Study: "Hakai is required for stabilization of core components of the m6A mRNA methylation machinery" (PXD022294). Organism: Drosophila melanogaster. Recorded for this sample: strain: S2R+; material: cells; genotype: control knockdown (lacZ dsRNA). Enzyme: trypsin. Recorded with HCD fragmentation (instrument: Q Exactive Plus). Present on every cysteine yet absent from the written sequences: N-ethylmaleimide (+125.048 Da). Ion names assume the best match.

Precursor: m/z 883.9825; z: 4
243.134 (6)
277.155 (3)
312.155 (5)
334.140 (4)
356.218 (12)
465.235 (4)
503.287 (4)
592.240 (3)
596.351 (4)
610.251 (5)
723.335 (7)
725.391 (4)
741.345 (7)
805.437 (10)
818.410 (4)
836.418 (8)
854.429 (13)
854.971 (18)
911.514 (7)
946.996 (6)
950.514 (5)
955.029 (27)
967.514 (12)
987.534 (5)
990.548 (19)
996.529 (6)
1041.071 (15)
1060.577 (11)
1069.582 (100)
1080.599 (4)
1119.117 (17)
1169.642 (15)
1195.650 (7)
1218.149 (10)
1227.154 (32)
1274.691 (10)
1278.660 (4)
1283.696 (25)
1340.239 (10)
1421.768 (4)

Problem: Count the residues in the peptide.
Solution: It has 32 residues.

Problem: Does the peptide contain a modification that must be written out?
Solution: Modifications to report: none.

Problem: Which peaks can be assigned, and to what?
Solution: 596.351: y(5); 725.391: y(6); 1195.650: y(10); 805.437: y(14)^2+; 854.971: y(15)^2+; 911.514: y(16)^2+; 955.029: y(17)^2+; 990.548: y(18)^2+; 1041.071: y(19)^2+; 1069.582: y(20)^2+; 1119.117: y(21)^2+; 1169.642: y(22)^2+; 1227.154: y(23)^2+; 1283.696: y(24)^2+; 1340.239: y(25)^2+; 1421.768: y(26)^2+; 356.218: b(3); 503.287: b(4); 854.429: b(7); 967.514: b(8); 1080.599: b(9); 1060.577: y(20)-H2O^2+; 1218.149: y(23)-H2O^2+; 1274.691: y(24)-H2O^2+; 836.418: b(7)-H2O; 1278.660: b(11)-H2O; 243.134: int(IE); 277.155: int(YI); 465.235: int(STYI)

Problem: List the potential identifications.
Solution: IIEFSTYIIDTVGTASIVSIVDRNSLEHNVVK (probable)

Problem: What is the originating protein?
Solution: Unconventional myosin IC (Myo61F, Q23979), residues 975 to 1006; number of other genes with the same peptide: 1.

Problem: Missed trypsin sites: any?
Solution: Cleavage was missed after R23, for a total of 1.